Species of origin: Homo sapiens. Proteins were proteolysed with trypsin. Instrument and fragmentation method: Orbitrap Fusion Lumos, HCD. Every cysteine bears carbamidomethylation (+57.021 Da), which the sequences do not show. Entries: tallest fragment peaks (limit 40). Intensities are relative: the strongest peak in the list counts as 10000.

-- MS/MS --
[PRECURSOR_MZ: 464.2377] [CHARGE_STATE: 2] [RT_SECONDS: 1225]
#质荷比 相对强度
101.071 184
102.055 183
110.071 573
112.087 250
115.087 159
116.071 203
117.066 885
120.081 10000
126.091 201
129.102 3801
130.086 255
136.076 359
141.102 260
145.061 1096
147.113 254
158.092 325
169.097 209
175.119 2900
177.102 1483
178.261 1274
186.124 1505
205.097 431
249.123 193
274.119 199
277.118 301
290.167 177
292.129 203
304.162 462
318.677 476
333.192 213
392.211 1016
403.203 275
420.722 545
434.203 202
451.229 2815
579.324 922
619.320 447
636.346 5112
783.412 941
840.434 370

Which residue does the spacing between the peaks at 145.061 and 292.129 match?
The gap amounts to 147.068; the matching residue is phenylalanine (F) at residue mass 147.068.

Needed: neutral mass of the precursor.
With 1.00728 as the proton mass, (m/z − 1.00728) × 2 = 926.461 Da.

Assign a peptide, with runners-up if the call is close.
SGFGKFER
Conf.: 0.99

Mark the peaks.
imm E 102.055
imm R-NH3 112.087
a2 117.066
imm F 120.081
b2 145.061
y1-NH3 158.092
y1 175.119
int GF-CO 177.102
int GK 186.124
int GF 205.097
int FE-CO 249.123
b3-H2O 274.119
int FE 277.118
y4(2+) 290.167
b3 292.129
y2 304.162
y5(2+) 318.677
int FGK 333.192
y6(2+) 392.211
y7(2+) 420.722
y3-NH3 434.203
y3 451.229
y4 579.324
y5-NH3 619.320
y5 636.346
y6 783.412
y7 840.434